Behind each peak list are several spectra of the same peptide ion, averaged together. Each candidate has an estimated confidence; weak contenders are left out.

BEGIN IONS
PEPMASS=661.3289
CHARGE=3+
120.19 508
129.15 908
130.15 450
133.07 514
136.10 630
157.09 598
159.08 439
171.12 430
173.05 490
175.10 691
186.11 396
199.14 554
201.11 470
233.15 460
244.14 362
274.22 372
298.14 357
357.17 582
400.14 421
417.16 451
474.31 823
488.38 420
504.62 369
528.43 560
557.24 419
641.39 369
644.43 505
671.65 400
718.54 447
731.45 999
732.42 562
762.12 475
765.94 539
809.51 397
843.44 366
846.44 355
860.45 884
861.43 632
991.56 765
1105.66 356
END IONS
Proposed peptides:
1. GC(+57.02)FSELIALMESGLGLER (0.99)
Modifications: carbamidomethylation on C2
Calculated mass: 1980.9649 Da
Explained intensity: 37%
Bond coverage: 8 of 17
Order taken from the database: G1-F3, E5-M10, G13-L14, L16-E17
Fragment assignments:
m/z 731.45: y7
m/z 860.45: y8
m/z 474.31: y4
m/z 991.56: y9 or b9
m/z 175.10: y1
m/z 861.43: y8 M+1
m/z 732.42: y7 M+1
m/z 765.94: y14^2+
m/z 120.19: immonium F
m/z 644.43: y6
m/z 417.16: y3
m/z 809.51: y15^2+

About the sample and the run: The sample was obtained from Zea mays. Fragmented by HCD. Low-resolution MS/MS; allow 0.5 m/z on fragment masses.